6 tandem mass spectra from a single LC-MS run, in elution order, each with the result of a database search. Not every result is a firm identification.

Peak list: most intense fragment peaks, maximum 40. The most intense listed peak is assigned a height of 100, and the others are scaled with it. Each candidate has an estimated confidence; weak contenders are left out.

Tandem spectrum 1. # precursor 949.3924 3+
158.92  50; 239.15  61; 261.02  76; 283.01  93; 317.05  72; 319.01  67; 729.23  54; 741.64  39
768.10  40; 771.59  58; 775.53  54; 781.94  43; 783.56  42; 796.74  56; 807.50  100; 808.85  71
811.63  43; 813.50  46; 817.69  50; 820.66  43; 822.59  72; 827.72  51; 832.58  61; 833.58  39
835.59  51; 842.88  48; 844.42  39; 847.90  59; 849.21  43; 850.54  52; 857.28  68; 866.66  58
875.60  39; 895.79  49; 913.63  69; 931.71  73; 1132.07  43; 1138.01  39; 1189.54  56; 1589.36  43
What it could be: no peptide assigned

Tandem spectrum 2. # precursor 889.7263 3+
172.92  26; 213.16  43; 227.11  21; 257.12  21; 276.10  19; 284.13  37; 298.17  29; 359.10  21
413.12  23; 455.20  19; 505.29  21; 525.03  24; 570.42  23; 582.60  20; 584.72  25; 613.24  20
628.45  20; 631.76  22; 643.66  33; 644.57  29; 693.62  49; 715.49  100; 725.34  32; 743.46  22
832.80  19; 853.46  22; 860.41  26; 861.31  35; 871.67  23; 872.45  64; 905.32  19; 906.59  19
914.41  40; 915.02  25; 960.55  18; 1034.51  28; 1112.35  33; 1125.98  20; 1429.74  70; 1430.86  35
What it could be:
1. DPAEGNGAQPEATPGDGDKPEETQEK (0.90)
Annotation: 213.16 = b2, 276.10 = y2, 284.13 = b3, 413.12 = b4, 505.29 = y4, 613.24 = a7, 715.49 = y13(2+), 860.41 = y7, 914.41 = y17(2+), 1429.74 = y13, 1430.86 = y13+i

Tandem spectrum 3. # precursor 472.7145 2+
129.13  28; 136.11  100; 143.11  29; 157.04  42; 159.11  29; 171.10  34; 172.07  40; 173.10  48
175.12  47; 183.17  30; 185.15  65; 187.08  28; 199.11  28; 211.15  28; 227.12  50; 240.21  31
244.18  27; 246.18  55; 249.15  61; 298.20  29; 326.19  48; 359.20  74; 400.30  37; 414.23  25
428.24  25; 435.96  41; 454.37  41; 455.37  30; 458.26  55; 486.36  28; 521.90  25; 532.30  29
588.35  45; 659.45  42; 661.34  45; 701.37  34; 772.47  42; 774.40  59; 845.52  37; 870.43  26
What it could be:
1. GDAGWADPR (0.35)
Annotation: 157.04 = y1-H2O, 159.11 = imm(W), 173.10 = b2, 175.12 = y1, 244.18 = b3, 458.26 = y4, 701.37 = y6, 772.47 = y7, 870.43 = y8-NH3

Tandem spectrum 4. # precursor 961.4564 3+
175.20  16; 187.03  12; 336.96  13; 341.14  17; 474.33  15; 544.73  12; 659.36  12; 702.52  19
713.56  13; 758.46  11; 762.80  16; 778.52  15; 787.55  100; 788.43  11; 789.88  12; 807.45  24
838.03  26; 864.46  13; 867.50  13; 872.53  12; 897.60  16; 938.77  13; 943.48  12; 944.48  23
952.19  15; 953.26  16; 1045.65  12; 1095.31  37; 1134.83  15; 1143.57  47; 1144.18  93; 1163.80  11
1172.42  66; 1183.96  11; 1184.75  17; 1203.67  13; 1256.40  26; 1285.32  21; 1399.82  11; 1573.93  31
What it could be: no peptide assigned

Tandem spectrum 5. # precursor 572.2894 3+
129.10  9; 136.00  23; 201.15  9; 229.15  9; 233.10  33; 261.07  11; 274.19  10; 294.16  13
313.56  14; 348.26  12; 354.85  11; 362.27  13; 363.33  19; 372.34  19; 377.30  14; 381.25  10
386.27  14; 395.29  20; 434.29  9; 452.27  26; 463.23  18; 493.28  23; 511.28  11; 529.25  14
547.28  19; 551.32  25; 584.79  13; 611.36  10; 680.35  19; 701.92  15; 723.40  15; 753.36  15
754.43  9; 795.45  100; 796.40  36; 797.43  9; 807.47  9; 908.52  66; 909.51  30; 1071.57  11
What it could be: no peptide assigned

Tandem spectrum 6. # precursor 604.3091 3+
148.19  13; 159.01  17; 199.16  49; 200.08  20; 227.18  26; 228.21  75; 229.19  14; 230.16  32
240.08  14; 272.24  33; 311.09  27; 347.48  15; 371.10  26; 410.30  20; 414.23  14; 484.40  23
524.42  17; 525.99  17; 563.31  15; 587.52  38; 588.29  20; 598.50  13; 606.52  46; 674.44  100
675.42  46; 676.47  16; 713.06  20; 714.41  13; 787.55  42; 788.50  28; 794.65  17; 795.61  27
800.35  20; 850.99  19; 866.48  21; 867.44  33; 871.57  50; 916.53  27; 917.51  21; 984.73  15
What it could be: not identified

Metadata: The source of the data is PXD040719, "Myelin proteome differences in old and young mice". The sample derives from Mus musculus. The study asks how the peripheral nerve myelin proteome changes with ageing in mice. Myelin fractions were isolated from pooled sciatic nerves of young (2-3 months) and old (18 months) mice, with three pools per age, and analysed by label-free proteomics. Protease: trypsin. The peptide ions were fragmented by HCD; the mass spectrometer was Orbitrap Fusion Lumos. MS2 resolution: low (0.5 m/z tolerance).